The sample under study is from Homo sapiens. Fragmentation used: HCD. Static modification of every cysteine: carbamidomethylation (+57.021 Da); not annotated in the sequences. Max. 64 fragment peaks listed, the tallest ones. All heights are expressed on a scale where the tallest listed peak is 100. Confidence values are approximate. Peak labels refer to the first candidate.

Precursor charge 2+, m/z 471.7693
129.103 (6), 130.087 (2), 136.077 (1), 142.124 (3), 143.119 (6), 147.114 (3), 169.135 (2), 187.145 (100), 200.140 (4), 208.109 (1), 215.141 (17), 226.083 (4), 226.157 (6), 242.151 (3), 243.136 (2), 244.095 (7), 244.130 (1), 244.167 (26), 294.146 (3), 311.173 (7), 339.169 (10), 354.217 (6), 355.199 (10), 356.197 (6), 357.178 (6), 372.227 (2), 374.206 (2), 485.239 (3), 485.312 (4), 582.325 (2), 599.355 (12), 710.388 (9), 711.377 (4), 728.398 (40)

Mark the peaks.
- 147.114: y1 +K
- 244.167: y2 +P
- 372.227: y3 +Q
- 485.312: y4 +I
- 599.355: y5 +N
- 728.398: y6 +E
- 215.141: b2 +TL
- 129.103: y1-H2O
- 130.087: y1-NH3
- 226.157: y2-H2O
- 354.217: y3-H2O
- 355.199: y3-NH3
- 582.325: y5-NH3
- 710.388: y6-H2O
- 711.377: y6-NH3
- 187.145: a2
- 226.083: internal EN-H2O
- 242.151: internal IQ
- 243.136: internal LE
- 244.095: internal EN
- 339.169: internal LEN-H2O
- 356.197: internal NIQ
- 357.178: internal LEN
- 485.239: internal ENIQ

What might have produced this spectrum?
  TLENIQPK (confidence 0.99)

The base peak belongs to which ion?
The identity of the m/z 187.145 peak is a2: the first 2 residues (TL), charge 1+, minus CO.

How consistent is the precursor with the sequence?
Compared with the calculated m/z (471.7664), the error amounts to +6.2 ppm.

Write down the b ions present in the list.
b2.